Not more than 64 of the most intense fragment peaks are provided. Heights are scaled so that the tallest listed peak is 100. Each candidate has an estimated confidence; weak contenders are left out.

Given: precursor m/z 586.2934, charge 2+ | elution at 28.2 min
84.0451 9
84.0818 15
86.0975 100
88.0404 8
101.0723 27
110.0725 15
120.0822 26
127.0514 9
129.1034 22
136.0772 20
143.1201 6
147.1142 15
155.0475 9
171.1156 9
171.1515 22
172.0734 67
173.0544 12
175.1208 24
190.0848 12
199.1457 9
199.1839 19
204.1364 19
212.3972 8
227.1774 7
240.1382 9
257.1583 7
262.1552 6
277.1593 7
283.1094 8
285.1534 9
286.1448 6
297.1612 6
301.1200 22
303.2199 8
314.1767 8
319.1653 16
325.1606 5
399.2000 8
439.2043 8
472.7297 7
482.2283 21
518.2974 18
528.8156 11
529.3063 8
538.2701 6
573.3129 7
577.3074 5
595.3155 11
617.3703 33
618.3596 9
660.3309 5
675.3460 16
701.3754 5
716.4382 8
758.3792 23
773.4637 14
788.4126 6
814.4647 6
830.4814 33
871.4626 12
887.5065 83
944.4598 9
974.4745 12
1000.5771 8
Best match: DGQIYIYDGK (confident, 99%)
Chemical formula: C53H78N12O18
Calculated monoisotopic mass: 1170.5557 Da
Precursor mass error: +14.1 ppm
Intensity explained: 38%
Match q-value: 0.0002
Protein match: WD repeat-containing protein 1 (WDR1, O75083)
Precursor neutral mass: 1170.572 Da
Assigned peaks: 84.0451: immonium Q-NH3, 84.0818: immonium K-NH3, 86.0975: immonium L/I, 88.0404: a1, 101.0723: immonium Q, 129.1034: y1-H2O, 136.0772: immonium Y, 147.1142: y1, 155.0475: b2-H2O, 173.0544: b2, 204.1364: y2, 283.1094: b3-H2O, 301.1200: b3, 319.1653: y3, 482.2283: y4, 577.3074: y5-H2O, 595.3155: y5, 758.3792: y6, 871.4626: y7

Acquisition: Origin (species): Homo sapiens. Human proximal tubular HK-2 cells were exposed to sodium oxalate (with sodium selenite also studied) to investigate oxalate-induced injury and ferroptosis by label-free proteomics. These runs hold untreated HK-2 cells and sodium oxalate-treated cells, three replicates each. Recorded for this sample: strain: HK-2; material: cells; treatment: sodium oxalate. The peptides result from digestion with trypsin. For these measurements the instrument was Q Exactive and fragmentation was done by HCD.